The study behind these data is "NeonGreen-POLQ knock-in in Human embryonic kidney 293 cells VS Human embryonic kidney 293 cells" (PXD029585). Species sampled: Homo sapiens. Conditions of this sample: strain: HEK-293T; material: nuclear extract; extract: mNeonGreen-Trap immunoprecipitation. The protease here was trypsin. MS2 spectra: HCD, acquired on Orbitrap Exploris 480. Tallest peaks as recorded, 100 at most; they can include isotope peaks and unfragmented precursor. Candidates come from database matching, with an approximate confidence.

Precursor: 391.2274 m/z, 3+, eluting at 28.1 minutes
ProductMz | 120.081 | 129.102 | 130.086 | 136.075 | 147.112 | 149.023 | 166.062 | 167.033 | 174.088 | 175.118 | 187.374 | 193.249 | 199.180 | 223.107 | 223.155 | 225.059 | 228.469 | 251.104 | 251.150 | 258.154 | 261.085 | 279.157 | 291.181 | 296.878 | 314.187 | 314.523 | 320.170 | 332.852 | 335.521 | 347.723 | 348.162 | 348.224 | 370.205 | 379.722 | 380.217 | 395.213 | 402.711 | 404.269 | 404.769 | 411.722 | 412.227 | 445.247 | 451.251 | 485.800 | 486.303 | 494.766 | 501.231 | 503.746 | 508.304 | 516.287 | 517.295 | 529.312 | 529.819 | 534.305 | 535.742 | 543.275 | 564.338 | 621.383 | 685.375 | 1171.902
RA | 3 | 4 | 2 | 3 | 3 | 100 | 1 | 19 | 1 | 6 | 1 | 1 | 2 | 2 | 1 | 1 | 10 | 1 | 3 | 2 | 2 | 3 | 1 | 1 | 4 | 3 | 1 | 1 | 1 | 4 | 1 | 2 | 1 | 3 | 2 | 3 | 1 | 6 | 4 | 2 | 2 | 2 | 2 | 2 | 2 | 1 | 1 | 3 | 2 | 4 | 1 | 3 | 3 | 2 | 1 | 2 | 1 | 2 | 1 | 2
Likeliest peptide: NSYLILHRR
Confidence: probable
Modifications: none
Elemental formula: C52H86N18O13
Share of listed intensity explained: 16%
Backbone bonds with an ion: 6 of 8
Organism: Homo sapiens
Observed mass: 1170.660 Da
Annotation: 136.075 [imm Y], 174.088 [a2], 175.118 [y1], 291.181 [y4^2+], 314.187 [y2-NH3], 347.723 [y5^2+], 348.224 [y5^2+ iso1], 404.269 [y6^2+], 404.769 [y6^2+ iso1], 412.227 [b7-H2O^2+], 451.251 [y3-NH3], 485.800 [y7^2+], 529.312 [y8^2+], 564.338 [y4-NH3]